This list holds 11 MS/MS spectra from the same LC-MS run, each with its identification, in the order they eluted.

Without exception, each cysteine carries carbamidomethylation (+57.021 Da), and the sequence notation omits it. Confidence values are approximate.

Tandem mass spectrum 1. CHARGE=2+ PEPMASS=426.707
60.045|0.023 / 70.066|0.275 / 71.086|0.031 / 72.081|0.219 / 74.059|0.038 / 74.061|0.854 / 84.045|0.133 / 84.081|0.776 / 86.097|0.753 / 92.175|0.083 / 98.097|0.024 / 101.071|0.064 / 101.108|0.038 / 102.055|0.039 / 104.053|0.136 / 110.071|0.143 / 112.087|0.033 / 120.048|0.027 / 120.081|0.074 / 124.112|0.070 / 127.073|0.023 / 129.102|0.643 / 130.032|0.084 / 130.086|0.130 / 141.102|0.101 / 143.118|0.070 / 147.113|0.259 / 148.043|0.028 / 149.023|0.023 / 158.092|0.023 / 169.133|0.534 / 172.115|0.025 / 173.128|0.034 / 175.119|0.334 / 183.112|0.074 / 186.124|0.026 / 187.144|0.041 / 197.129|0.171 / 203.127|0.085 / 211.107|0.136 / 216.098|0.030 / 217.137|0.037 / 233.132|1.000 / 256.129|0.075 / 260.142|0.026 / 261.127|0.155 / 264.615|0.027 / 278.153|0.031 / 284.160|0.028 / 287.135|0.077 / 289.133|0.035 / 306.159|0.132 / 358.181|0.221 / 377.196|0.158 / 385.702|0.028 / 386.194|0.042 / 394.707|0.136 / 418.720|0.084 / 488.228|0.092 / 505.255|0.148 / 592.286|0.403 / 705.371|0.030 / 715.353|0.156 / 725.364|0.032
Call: M[Oxidation]LSQAMR
Estimated probability: 99%
Next best: none in contention
Elemental formula: C33H61N11O11S2 | Calculated monoisotopic mass: 851.3993 Da | Source protein: Protein RecA (recA, B6ENH8) | Residues: 169-175 | Taxon: Aliivibrio salmonicida | Neutral mass: 851.399 Da
Annotation: 60.045 -> imm. S, 84.045 -> imm. Q-NH3, 86.097 -> imm. L/I, 101.071 -> imm. Q, 104.053 -> imm. M, 112.087 -> imm. R-NH3, 120.048 -> a1, 158.092 -> y1-NH3, 175.119 -> y1, 197.129 -> b2-CH4SO, 233.132 -> a2, 261.127 -> b2, 284.160 -> b3-CH4SO, 287.135 -> internal SQA, 289.133 -> y2-NH3, 306.159 -> y2, 377.196 -> y3, 394.707 -> precursor-CH4SO++, 488.228 -> y4-NH3, 505.255 -> y4, 592.286 -> y5, 705.371 -> y6

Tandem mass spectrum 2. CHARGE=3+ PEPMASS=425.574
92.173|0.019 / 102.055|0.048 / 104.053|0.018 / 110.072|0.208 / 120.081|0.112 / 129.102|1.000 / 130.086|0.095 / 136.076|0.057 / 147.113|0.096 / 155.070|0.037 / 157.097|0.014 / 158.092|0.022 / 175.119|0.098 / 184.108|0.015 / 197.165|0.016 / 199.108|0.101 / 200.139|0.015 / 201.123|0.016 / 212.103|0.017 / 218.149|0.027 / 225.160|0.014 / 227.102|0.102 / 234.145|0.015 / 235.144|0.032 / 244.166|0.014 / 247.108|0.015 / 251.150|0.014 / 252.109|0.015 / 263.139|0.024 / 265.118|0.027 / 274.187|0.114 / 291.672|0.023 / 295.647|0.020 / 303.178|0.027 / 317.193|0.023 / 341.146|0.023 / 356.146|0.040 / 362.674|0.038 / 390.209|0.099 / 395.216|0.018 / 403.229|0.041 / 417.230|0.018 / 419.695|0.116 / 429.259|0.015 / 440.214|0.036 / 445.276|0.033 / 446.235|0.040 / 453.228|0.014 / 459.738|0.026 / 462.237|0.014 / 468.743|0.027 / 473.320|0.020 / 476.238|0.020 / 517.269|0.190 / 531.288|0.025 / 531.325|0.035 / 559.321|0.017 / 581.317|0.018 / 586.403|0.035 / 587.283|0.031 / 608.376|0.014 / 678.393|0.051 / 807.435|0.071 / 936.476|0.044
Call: IKPEEFKEVR
Estimated probability: 99%
Next best: none in contention
Elemental formula: C58H95N15O17 | Calculated monoisotopic mass: 1273.7030 Da | Source protein: Acyl carrier protein (acpP, B6EI49) | Residues: 60-69 | Taxon: Aliivibrio salmonicida | Neutral mass: 1273.700 Da
Annotation: 102.055 -> imm. E, 120.081 -> imm. F, 158.092 -> y1-NH3, 175.119 -> y1, 225.160 -> b2-NH3, 274.187 -> y2, 356.146 -> internal PEE, 395.216 -> y6-H2O++, 403.229 -> y3, 459.738 -> y7-H2O++, 468.743 -> y7++, 517.269 -> y8++, 531.325 -> y4, 581.317 -> y9++, 678.393 -> y5, 807.435 -> y6, 936.476 -> y7

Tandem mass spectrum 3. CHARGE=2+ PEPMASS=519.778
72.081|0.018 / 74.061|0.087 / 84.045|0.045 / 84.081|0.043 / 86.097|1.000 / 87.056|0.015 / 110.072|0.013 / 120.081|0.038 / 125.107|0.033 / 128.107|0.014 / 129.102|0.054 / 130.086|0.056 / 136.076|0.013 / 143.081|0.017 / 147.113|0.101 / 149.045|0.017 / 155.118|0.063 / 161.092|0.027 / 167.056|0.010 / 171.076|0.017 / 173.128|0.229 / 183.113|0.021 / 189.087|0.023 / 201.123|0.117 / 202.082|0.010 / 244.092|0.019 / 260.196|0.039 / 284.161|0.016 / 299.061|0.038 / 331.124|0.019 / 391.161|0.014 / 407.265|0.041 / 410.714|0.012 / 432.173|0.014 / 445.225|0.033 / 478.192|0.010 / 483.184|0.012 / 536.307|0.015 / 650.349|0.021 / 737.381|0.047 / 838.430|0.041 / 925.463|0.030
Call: LSTSNEFLK
Estimated probability: 99%
Next best: none in contention
Elemental formula: C46H75N11O16 | Calculated monoisotopic mass: 1037.5393 Da | Source protein: Exported protein, putative phage protein (VSAL_I1922, B6EGM7) | Residues: 394-402 | Taxon: Aliivibrio salmonicida | Neutral mass: 1037.541 Da
Annotation: 74.061 -> imm. T, 84.045 -> imm. E-H2O, 84.081 -> imm. K-NH3, 86.097 -> imm. L/I, 87.056 -> imm. N, 120.081 -> imm. F, 129.102 -> y1-H2O, 130.086 -> y1-NH3, 147.113 -> y1, 161.092 -> internal ST-CO, 171.076 -> internal ST-H2O, 173.128 -> a2, 183.113 -> b2-H2O, 189.087 -> internal ST, 201.123 -> b2, 202.082 -> internal SN, 244.092 -> internal NE, 260.196 -> y2, 284.161 -> b3-H2O, 331.124 -> internal SNE, 391.161 -> internal NEF, 407.265 -> y3, 410.714 -> y7-H2O++, 432.173 -> internal TSNE, 478.192 -> internal SNEF, 536.307 -> y4, 650.349 -> y5, 737.381 -> y6, 838.430 -> y7, 925.463 -> y8

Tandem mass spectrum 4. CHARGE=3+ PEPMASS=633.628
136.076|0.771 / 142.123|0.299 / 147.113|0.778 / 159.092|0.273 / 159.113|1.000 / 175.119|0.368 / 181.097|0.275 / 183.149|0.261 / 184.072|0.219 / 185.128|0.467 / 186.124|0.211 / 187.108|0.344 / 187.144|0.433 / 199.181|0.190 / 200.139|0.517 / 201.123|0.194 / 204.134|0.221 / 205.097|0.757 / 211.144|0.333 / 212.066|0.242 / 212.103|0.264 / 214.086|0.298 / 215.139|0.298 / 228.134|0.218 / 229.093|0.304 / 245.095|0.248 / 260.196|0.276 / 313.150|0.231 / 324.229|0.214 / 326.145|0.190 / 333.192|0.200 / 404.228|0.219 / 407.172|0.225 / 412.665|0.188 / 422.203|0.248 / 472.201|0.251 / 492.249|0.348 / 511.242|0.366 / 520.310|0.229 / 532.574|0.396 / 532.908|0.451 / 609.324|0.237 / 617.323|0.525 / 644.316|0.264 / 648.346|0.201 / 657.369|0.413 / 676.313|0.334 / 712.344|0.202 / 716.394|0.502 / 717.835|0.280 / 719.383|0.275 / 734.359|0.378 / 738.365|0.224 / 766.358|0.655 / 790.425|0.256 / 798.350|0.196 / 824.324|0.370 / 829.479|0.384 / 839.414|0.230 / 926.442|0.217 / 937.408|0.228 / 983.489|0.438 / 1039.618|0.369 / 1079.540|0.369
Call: FGVPM[Oxidation]GYGGPHAAFM[Oxidation]ATR
Estimated probability: 90%
Next best: none in contention
Elemental formula: C85H123N23O23S2 | Calculated monoisotopic mass: 1897.8604 Da | Source protein: Glycine dehydrogenase (decarboxylating) (gcvP, B6ES35) | Residues: 271-288 | Taxon: Aliivibrio salmonicida | Neutral mass: 1897.862 Da
Annotation: 136.076 -> imm. Y, 175.119 -> y1, 205.097 -> b2, 532.574 -> y15+++, 532.908 -> y15+++ isotope, 644.316 -> y13-CH4SO++, 648.346 -> y6-CH4SO, 676.313 -> y13++, 712.344 -> y6, 719.383 -> y7-CH4SO, 766.358 -> y7-NH3, 798.350 -> y15++

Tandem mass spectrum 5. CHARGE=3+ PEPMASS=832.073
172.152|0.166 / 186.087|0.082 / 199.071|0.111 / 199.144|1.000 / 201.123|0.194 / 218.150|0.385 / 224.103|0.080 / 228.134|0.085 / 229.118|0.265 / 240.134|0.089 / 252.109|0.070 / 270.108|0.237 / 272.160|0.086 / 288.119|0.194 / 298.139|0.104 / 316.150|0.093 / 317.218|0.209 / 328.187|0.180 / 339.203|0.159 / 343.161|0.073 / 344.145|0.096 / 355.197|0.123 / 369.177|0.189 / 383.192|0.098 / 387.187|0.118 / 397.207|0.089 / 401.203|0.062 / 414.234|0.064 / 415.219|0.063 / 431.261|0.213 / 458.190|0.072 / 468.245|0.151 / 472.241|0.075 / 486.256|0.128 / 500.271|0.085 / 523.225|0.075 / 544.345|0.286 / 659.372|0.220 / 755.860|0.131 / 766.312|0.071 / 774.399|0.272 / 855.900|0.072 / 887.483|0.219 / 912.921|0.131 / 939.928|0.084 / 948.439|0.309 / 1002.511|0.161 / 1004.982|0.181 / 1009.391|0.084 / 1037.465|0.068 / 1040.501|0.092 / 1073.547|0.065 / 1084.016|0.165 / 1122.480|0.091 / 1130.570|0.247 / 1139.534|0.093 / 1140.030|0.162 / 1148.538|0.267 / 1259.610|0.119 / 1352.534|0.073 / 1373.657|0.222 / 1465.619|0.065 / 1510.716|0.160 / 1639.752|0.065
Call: VVESAIANAEHNEGADIDDLNVAK
Estimated probability: 99%
Next best: none in contention
Elemental formula: C104H168N30O41 | Calculated monoisotopic mass: 2493.1983 Da | Source protein: Large ribosomal subunit protein uL22 (rplV, B6EPT0) | Residues: 50-73 | Taxon: Aliivibrio salmonicida | Neutral mass: 2493.197 Da
Annotation: 186.087 -> internal AN, 199.144 -> b2, 201.123 -> y2-NH3, 218.150 -> y2, 228.134 -> internal LN, 229.118 -> internal VE, 252.109 -> internal HN, 270.108 -> internal ESA-H2O, 272.160 -> internal SAI, 288.119 -> internal ESA, 298.139 -> internal VES-H2O, 316.150 -> internal VES, 317.218 -> y3, 328.187 -> b3, 343.161 -> internal DLN, 344.145 -> internal DID, 387.187 -> internal VESA, 397.207 -> b4-H2O, 401.203 -> internal ESAI, 414.234 -> y4-NH3, 415.219 -> b4, 431.261 -> y4, 458.190 -> internal DDLN, 468.245 -> b5-H2O, 486.256 -> b5, 544.345 -> y5, 659.372 -> y6, 755.860 -> y14++, 774.399 -> y7, 855.900 -> y16++, 887.483 -> y8, 912.921 -> y17++, 939.928 -> y18-NH3++, 948.439 -> y18++, 1002.511 -> y9, 1004.982 -> y19++, 1040.501 -> y20++, 1073.547 -> y10, 1084.016 -> y21++, 1130.570 -> y11, 1139.534 -> y22-H2O++, 1140.030 -> y22-NH3++, 1148.538 -> y22++, 1259.610 -> y12, 1373.657 -> y13, 1510.716 -> y14, 1639.752 -> y15

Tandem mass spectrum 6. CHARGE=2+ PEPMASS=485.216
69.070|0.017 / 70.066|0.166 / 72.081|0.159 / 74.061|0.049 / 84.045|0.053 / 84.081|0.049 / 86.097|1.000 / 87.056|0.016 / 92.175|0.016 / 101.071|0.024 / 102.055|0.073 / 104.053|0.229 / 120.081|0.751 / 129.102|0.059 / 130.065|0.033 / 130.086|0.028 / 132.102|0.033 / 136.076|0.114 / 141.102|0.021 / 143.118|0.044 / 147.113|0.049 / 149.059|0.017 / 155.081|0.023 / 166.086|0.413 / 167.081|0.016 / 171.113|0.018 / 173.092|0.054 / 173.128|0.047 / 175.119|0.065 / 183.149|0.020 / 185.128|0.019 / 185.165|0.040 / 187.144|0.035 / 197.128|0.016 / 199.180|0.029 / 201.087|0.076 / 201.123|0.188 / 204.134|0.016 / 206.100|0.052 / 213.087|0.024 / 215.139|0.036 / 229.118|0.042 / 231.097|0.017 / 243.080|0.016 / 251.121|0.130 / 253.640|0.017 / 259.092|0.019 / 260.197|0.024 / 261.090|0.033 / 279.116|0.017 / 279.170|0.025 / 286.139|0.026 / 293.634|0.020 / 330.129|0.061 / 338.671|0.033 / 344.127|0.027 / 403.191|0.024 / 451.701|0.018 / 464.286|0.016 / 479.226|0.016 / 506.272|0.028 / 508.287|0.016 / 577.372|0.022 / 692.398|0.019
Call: AEEMETLF
Estimated probability: 85%
Next best: none in contention
Elemental formula: C42H64N8O16S | Calculated monoisotopic mass: 968.4161 Da | Source protein: Pyrroline-5-carboxylate reductase (proC, B6EMU8) | Residues: 265-272 | Taxon: Aliivibrio salmonicida | Neutral mass: 968.417 Da
Annotation: 74.061 -> imm. T, 84.045 -> imm. E-H2O, 86.097 -> imm. L/I, 102.055 -> imm. E, 104.053 -> imm. M, 120.081 -> imm. F, 166.086 -> y1, 173.092 -> a2, 187.144 -> internal TL-CO, 197.128 -> internal TL-H2O, 201.087 -> b2, 213.087 -> internal ET-H2O, 215.139 -> internal TL, 231.097 -> internal ET, 243.080 -> internal EM-H2O, 259.092 -> internal EE, 261.090 -> internal EM, 279.170 -> y2, 330.129 -> b3

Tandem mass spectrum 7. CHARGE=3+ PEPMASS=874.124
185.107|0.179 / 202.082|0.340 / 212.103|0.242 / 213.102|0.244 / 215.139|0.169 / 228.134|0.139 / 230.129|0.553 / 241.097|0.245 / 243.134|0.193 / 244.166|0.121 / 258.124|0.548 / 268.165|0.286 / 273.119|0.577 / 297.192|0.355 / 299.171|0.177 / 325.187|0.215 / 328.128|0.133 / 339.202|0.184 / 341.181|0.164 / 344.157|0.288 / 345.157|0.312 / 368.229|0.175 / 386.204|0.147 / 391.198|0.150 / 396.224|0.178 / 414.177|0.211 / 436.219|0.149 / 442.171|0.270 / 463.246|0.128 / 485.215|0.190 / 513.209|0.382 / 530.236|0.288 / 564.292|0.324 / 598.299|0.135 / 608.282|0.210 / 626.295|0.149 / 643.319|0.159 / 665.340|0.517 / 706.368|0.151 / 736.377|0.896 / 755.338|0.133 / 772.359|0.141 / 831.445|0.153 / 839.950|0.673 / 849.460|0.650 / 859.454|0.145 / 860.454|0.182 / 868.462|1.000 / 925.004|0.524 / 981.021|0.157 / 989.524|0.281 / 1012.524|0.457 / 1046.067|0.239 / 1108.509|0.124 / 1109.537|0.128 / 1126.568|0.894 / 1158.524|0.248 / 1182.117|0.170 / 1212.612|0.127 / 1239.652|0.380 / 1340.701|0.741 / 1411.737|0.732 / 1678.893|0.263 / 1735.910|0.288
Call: WASNALELGPGLATLNYLATTCRK
Estimated probability: 99%
Next best: none in contention
Elemental formula: C116H186N32O35S | Calculated monoisotopic mass: 2619.3479 Da | Source protein: Exported protein (VSAL_I1830, B6ENM2) | Residues: 175-198 | Taxon: Aliivibrio salmonicida | Neutral mass: 2619.350 Da
Annotation: 202.082 -> internal SN, 212.103 -> internal GPG, 215.139 -> internal TL, 228.134 -> internal LN, 230.129 -> a2, 243.134 -> internal LE, 258.124 -> b2, 268.165 -> internal LGP, 273.119 -> internal ASN, 299.171 -> internal NAL, 325.187 -> internal LGPG, 339.202 -> internal PGLA, 344.157 -> internal ASNA, 345.157 -> b3, 386.204 -> internal SNAL, 391.198 -> internal LNY, 442.171 -> b4-NH3, 463.246 -> y3, 513.209 -> b5-NH3, 530.236 -> b5, 564.292 -> y4, 626.295 -> b6-NH3, 643.319 -> b6, 665.340 -> y5, 706.368 -> y12++, 736.377 -> y6, 755.338 -> b7-NH3, 772.359 -> b7, 831.445 -> y7-H2O, 839.950 -> y15++, 849.460 -> y7, 859.454 -> y16-H2O++, 868.462 -> y16++, 925.004 -> y17++, 989.524 -> y18++, 1012.524 -> y8, 1046.067 -> y19++, 1109.537 -> y9-NH3, 1126.568 -> y9, 1182.117 -> y22++, 1239.652 -> y10, 1340.701 -> y11, 1411.737 -> y12, 1678.893 -> y15, 1735.910 -> y16

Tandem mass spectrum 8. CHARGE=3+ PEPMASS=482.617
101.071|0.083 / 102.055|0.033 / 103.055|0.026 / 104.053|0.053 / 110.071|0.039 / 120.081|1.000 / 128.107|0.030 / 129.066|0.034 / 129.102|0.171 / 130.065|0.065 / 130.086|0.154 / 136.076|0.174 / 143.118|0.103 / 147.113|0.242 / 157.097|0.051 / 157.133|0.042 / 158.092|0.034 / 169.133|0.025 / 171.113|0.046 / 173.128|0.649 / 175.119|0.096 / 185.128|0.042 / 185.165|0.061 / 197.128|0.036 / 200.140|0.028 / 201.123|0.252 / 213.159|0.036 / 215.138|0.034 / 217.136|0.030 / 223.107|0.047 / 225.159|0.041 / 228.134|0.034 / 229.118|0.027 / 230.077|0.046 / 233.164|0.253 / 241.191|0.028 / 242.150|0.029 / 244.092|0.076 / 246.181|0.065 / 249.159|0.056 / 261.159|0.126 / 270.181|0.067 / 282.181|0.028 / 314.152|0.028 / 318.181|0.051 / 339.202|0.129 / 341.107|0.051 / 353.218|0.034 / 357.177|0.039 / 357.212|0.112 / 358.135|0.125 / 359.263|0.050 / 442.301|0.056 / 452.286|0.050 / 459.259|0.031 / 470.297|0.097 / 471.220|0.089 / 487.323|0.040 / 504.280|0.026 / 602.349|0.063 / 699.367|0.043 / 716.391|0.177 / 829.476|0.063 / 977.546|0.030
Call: SLVGIFLNDQLVK
Estimated probability: 99%
Next best: none in contention
Elemental formula: C67H112N16O19 | Calculated monoisotopic mass: 1444.8290 Da | Source protein: Fatty acid oxidation complex subunit alpha (fadB, B6EGU2) | Residues: 288-300 | Taxon: Aliivibrio salmonicida | Neutral mass: 1444.829 Da
Annotation: 101.071 -> imm. Q, 120.081 -> imm. F, 129.102 -> y1-H2O, 130.086 -> y1-NH3, 143.118 -> internal GI-CO, 147.113 -> y1, 157.097 -> internal VG, 171.113 -> internal GI, 173.128 -> a2, 185.165 -> internal LV-CO, 200.140 -> internal LN-CO, 201.123 -> b2, 213.159 -> internal LV, 228.134 -> internal LN, 230.077 -> internal ND, 233.164 -> internal IF-CO, 242.150 -> internal QL, 244.092 -> internal DQ, 246.181 -> y2, 261.159 -> internal IF, 270.181 -> internal LVG, 282.181 -> b3-H2O, 318.181 -> internal GIF, 339.202 -> b4-H2O, 357.177 -> internal DQL, 357.212 -> b4, 358.135 -> internal NDQ, 359.263 -> y3, 442.301 -> a5, 452.286 -> b5-H2O, 470.297 -> b5, 471.220 -> internal LNDQ, 487.323 -> y4, 602.349 -> y5, 699.367 -> y6-NH3, 716.391 -> y6, 829.476 -> y7

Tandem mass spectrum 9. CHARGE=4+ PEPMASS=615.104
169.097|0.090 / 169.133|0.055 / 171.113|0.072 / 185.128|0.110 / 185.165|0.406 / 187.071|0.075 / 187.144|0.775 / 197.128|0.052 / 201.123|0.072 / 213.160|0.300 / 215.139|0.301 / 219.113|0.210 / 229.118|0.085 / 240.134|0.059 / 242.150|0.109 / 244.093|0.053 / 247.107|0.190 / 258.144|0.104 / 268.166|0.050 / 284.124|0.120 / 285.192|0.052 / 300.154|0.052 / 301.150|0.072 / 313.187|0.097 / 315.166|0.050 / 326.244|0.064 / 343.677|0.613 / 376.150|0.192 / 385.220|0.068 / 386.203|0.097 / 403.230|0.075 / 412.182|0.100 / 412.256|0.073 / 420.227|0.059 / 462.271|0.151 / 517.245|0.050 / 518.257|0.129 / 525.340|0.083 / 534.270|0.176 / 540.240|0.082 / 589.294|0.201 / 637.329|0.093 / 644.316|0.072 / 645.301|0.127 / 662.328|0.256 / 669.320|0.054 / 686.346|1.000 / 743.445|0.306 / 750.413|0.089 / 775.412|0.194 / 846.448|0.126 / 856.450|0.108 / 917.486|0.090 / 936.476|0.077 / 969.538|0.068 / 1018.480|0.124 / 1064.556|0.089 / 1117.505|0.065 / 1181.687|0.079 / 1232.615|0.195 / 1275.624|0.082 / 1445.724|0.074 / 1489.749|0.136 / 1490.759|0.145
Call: IVIAGAITQADKIVFAAIQNCIK
Estimated probability: 99%
Next best: none in contention
Elemental formula: C111H189N29O31S | Calculated monoisotopic mass: 2456.3825 Da | Source protein: N-acetylglucosamine repressor (nagC, B6EHL4) | Residues: 336-358 | Taxon: Aliivibrio salmonicida | Neutral mass: 2456.387 Da
Annotation: 185.165 -> a2, 213.160 -> b2, 242.150 -> internal IAG, 301.150 -> internal TQA, 313.187 -> internal AIQ, 315.166 -> internal ADK, 326.244 -> b3, 420.227 -> y3, 517.245 -> y4-NH3, 525.340 -> b6, 534.270 -> y4, 645.301 -> y5-NH3, 662.328 -> y5, 775.412 -> y6, 846.448 -> y7, 917.486 -> y8, 1064.556 -> y9, 1181.687 -> b12

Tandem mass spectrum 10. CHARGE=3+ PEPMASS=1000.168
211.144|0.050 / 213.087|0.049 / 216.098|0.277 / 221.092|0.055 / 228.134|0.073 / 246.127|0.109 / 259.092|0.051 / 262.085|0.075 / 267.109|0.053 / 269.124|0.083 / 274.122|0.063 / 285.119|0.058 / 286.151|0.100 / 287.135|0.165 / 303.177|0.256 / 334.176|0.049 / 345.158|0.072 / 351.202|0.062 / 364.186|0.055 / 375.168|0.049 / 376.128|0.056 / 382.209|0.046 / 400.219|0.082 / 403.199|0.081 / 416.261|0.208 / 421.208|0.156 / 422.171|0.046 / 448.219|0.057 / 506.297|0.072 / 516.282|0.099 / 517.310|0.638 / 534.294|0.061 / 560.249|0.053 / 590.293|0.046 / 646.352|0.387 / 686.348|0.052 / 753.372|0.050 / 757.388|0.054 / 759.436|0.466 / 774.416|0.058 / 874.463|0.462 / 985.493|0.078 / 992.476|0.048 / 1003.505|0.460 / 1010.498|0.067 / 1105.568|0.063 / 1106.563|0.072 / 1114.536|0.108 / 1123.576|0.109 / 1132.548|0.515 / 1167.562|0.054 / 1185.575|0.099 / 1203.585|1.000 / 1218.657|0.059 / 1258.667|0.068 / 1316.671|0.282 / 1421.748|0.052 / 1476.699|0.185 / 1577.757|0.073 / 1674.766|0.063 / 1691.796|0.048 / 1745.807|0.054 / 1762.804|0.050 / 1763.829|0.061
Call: TVYGINTGFGLLANTCIAEEDLETLQR
Estimated probability: 99%
Next best: none in contention
Elemental formula: C130H208N34O45S | Calculated monoisotopic mass: 2997.4754 Da | Source protein: Histidine ammonia-lyase (hutH, B6ERX8) | Residues: 52-78 | Taxon: Aliivibrio salmonicida | Neutral mass: 2997.482 Da
Annotation: 216.098 -> internal NT, 221.092 -> internal YG, 228.134 -> internal IN, 246.127 -> internal CI-CO, 259.092 -> internal EE, 262.085 -> internal TC, 269.124 -> internal ANT-H2O, 274.122 -> internal CI, 286.151 -> y2-NH3, 287.135 -> internal ANT, 303.177 -> y2, 334.176 -> internal YGI, 345.158 -> internal CIA, 364.186 -> b3, 375.168 -> internal TCI, 376.128 -> internal NTC, 400.219 -> internal LANT, 403.199 -> b4-H2O, 416.261 -> y3, 421.208 -> b4, 448.219 -> internal YGIN, 506.297 -> a5, 516.282 -> b5-H2O, 517.310 -> y4, 534.294 -> b5, 646.352 -> y5, 759.436 -> y6, 874.463 -> y7, 985.493 -> y8-H2O, 992.476 -> b10-H2O, 1003.505 -> y8, 1010.498 -> b10, 1105.568 -> b11-H2O, 1106.563 -> b11-H2O isotope, 1114.536 -> y9-H2O, 1123.576 -> b11, 1132.548 -> y9, 1167.562 -> y21-NH3++, 1185.575 -> y10-H2O, 1203.585 -> y10, 1218.657 -> b12-H2O, 1316.671 -> y11, 1421.748 -> b14, 1476.699 -> y12, 1577.757 -> y13, 1674.766 -> y14-NH3, 1691.796 -> y14, 1745.807 -> y15-NH3

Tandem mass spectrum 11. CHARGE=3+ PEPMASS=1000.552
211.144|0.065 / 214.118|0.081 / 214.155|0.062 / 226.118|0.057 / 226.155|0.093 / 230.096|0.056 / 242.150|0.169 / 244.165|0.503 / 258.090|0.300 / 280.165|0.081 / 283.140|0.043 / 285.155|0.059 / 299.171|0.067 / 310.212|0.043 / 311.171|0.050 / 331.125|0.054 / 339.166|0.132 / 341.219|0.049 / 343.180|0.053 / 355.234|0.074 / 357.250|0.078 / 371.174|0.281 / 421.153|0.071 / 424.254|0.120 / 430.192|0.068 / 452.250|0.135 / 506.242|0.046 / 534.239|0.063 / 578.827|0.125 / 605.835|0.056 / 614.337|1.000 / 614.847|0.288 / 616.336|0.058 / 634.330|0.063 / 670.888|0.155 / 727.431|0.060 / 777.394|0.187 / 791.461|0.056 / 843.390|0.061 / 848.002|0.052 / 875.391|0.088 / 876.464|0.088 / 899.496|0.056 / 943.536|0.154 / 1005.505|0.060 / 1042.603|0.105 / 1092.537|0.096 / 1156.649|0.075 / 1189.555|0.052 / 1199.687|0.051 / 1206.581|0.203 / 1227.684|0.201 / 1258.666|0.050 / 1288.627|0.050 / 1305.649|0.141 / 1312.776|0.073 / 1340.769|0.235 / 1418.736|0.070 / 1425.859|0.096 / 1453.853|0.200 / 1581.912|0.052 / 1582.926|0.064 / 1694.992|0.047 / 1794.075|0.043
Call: GYSGIRPLVVNALIQLVNSEVYPCIPK
Estimated probability: 99%
Next best: none in contention
Elemental formula: C137H223N35O38S | Calculated monoisotopic mass: 2998.6314 Da | Source protein: Histidine ammonia-lyase (hutH, B6ERX8) | Residues: 111-137 | Taxon: Aliivibrio salmonicida | Neutral mass: 2998.634 Da
Annotation: 211.144 -> internal PL, 214.118 -> internal VN, 214.155 -> internal IQ-CO, 226.155 -> y2-H2O, 230.096 -> internal PC-CO, 242.150 -> internal IQ, 244.165 -> y2, 258.090 -> internal PC, 285.155 -> internal VNA, 299.171 -> internal NAL, 310.212 -> internal PLV, 331.125 -> internal NSE, 341.219 -> internal QLV, 355.234 -> internal LIQ, 357.250 -> y3, 371.174 -> internal PCI, 421.153 -> internal YPC, 430.192 -> internal VNSE, 534.239 -> internal YPCI, 578.827 -> b11++, 605.835 -> b12-NH3++, 614.337 -> y5, 634.330 -> b6, 670.888 -> b13++, 727.431 -> b14++, 777.394 -> y6, 791.461 -> b15++, 848.002 -> b16++, 876.464 -> y7, 943.536 -> b9, 1005.505 -> y8, 1042.603 -> b10, 1092.537 -> y9, 1156.649 -> b11, 1189.555 -> y10-NH3, 1199.687 -> a12, 1206.581 -> y10, 1227.684 -> b12, 1288.627 -> y11-NH3, 1305.649 -> y11, 1312.776 -> a13, 1340.769 -> b13, 1418.736 -> y12, 1425.859 -> a14, 1453.853 -> b14, 1581.912 -> b15, 1582.926 -> b15 isotope, 1694.992 -> b16, 1794.075 -> b17

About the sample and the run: Sample origin: Aliivibrio salmonicida LFI1238. Cultures in minimal medium with 1% beta-chitin harvested at mid-exponential phase; supernatant, pellet and chitin-bound fractions; BugBuster lysis, TCA precipitation, short SDS-gel cleanup, in-gel trypsin digestion, C18 ZipTip; label-free LC-MS/MS on Q Exactive. The sample: strain: LFI1238; medium: minimal medium with 1% beta-chitin as sole carbon source; time: mid-exponential phase. For digestion, trypsin was used. MS/MS on Q Exactive, fragmentation by HCD.